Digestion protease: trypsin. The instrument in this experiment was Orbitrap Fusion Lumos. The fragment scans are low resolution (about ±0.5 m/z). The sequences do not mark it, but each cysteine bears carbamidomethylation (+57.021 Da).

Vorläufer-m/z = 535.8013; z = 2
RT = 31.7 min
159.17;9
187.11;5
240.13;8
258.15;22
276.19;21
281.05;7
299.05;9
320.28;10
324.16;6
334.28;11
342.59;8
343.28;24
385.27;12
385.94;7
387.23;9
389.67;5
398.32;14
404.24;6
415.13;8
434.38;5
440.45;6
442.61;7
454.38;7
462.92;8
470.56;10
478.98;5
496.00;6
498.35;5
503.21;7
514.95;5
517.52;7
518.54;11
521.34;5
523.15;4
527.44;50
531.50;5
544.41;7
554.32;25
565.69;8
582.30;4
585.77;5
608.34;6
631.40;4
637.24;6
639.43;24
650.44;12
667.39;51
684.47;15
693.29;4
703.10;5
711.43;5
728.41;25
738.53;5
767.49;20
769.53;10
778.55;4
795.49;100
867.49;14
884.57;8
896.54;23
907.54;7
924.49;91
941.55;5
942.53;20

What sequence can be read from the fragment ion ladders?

The precursor ion at m/z 535.8013 carries charge 2+, so its neutral mass is 1069.588 Da.

y ions: C-terminus first, starting mass water plus a proton (19.018):
y2 276.19: +257.17 = tentatively A + W, or C(+57.02) + P, or E + K/Q, or R + T, order unknown
y3 404.24: +128.05 = K/Q
y5 631.40: +227.16 = tentatively A + R, or K/Q + V, or L/I + N, order unknown
y6 728.41: +97.01 = P
y7 884.57: +156.16 = R
From the last y ion to the intact peptide (MH+): 186.03 = tentatively W, or A + D, or E + G, or S + V, order unknown

Start at 1.007 (a proton) and follow the b series from the N-terminus:
b 187.11: +186.10 = tentatively W, or A + D, or E + G, or S + V, order unknown
b 343.28: +156.17 = R
b 554.32: +211.04 = tentatively N + P, order unknown
b 667.39: +113.07 = L/I
b 795.49: +128.10 = K/Q
b 924.49: +129.00 = E
Whole peptide (MH+, less water) minus the last b ion: 128.09 = K/Q

The complement of y 631.40 lies 114.12 from b 554.32: N

The steps fix (186.10 Da)RPNL(K/Q)E(K/Q), where a mass stands for residues that they leave open. Any L could be I.

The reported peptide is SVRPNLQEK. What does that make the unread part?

Gap 186.10 -> SV (186.100)
The peptide's calculated mass is 1069.588 Da.

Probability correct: 99%
Peak annotations:
- 795.49: b7
- 924.49: b8
- 667.39: b6
- 728.41: y6
- 554.32: b5
- 343.28: b3
- 639.43: a6
- 896.54: a8
- 258.15: y2-H2O
- 276.19: y2
- 767.49: a7
- 867.49: y7-NH3
- 398.32: b7²⁺
- 650.44: b6-NH3
- 334.28: b6²⁺
- 159.17: a2
- 387.23: y3-NH3
- 884.57: y7
- 907.54: b8-NH3
- 404.24: y3
- 187.11: b2
- 711.43: y6-NH3
- 631.40: y5